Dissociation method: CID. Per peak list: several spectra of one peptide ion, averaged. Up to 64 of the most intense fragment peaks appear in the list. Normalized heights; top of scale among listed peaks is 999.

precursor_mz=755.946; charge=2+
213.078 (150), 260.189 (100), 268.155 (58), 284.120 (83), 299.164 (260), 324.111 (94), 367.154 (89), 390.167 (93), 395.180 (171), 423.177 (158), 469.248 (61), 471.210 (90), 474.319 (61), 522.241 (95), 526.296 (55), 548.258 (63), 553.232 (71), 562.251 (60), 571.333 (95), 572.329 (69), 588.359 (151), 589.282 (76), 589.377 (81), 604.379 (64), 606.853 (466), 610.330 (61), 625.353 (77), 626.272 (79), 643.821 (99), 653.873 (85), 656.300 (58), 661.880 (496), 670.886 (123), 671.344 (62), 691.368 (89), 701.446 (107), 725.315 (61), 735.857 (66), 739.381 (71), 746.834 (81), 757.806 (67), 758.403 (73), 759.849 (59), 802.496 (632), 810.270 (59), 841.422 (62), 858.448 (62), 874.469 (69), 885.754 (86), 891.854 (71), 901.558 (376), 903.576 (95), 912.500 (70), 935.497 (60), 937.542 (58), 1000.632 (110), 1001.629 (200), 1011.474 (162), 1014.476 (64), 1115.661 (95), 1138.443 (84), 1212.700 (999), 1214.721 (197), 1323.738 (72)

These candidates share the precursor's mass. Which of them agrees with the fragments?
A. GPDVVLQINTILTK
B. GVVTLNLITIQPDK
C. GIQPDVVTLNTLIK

C
The b and y ion matches total 2 for A, 0 for B and 13 for C.

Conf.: almost certain
Marked peaks:
* 1212.700 = y11
* 802.496 = y7
* 661.880 = y12-H2O²⁺
* 606.853 = y11²⁺
* 901.558 = y8
* 299.164 = b3
* 588.359 = y5
* 670.886 = y12²⁺
* 1000.632 = y9
* 701.446 = y6
* 260.189 = y2
* 571.333 = y5-NH3
* 1115.661 = y10
* 691.368 = b7-H2O
* 625.353 = PDVVTL internal
* 1323.738 = y12-NH3
* 572.329 = y5-NH3 iso1
* 610.330 = b6
* 474.319 = y4